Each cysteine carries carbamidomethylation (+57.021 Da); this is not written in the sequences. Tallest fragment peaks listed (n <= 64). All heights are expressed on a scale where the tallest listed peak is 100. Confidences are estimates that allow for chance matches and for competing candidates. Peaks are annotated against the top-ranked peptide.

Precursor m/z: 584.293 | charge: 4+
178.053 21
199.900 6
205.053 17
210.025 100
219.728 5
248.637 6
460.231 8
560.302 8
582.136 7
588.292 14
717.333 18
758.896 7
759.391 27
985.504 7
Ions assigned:
m/z 758.896: y13^2+
m/z 460.231: b4
m/z 588.292: b5
m/z 717.333: b6
ID: RATMQETPDWHGRLQPPSAR (prob. 0.60)
Measured neutral mass: 2333.143 Da

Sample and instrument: Species listed for the study: Leishmania tarentolae and Trypanosoma cruzi cruzi. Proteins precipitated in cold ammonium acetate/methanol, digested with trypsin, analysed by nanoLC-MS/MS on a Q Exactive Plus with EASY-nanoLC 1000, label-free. Digest: trypsin.